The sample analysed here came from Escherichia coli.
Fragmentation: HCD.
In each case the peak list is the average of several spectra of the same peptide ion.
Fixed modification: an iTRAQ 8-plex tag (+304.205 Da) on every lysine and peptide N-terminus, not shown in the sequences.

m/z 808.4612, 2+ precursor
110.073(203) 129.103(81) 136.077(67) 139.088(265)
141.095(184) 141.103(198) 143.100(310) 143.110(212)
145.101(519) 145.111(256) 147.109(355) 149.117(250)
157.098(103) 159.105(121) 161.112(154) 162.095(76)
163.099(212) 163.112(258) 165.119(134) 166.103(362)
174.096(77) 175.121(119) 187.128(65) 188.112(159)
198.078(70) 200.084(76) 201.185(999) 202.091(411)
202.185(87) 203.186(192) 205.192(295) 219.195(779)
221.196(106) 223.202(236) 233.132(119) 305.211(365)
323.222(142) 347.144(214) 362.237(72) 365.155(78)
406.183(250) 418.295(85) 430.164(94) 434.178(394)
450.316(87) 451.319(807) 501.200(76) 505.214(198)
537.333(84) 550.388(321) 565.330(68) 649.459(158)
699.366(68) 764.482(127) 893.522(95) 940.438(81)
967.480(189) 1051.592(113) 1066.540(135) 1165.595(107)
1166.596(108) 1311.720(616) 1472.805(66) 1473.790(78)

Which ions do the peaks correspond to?
451.32 y1 | 550.39 y2 | 649.46 y3 | 764.48 y4 | 893.52 y5 | 1051.59 y7 | 565.33 b2 | 967.48 b6 | 1066.54 b7 | 1165.60 b8 | 537.33 a2 | 136.08 immonium Y | 305.21 cleaved tag | 1166.60 b8 isotope

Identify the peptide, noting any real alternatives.
#1 PYSAEDVVK (very strong)

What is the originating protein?
Isocitrate lyase (aceA, P0A9G6), residues 26 to 34.